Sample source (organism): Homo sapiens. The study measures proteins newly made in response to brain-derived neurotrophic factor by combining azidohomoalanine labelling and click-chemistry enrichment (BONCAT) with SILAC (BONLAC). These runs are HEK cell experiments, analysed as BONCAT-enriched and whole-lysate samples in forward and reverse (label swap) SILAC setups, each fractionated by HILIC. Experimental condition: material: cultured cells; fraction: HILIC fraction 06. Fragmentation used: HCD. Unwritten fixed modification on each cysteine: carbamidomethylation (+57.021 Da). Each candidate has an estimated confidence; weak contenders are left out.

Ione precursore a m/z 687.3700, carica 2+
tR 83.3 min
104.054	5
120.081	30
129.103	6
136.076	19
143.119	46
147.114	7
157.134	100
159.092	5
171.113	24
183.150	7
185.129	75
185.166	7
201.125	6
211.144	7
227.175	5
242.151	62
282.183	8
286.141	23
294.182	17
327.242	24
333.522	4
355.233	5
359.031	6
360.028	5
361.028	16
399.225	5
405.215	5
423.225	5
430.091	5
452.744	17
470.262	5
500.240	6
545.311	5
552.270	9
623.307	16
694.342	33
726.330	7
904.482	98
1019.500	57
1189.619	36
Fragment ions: 147.114 y1 +K, 294.182 y2 +F, 423.225 y3 +E, 552.270 y4 +E, 623.307 y5 +A, 694.342 y6 +A, 904.482 y8 +PI, 452.744 y8^2, 1019.500 y9 +D, 1189.619 y11 +GI, 185.129 b2 +AL, 242.151 b3 +G, 355.233 b4 +I, 470.262 b5 +D, 129.103 y1-H2O, 405.215 y3-H2O, 157.134 a2, 327.242 a4, 143.119 int(LG-CO), 171.113 int(LG), 183.150 int(PI-CO), 211.144 int(PI), 282.183 int(PIA), 286.141 int(GID), 399.225 int(LGID), 120.081 immonium F
Possible identities:
  ALGIDPIAAEEFK [99%]
Formula: C63H100N14O20; Precursor mass error: +1.2 ppm; Explained intensity: 88%; Backbone bonds with an ion: 10 of 12; Source protein: NAD-capped RNA hydrolase NUDT12 (NUDT12, Q9BQG2); Residues: 229-241; Species: Homo sapiens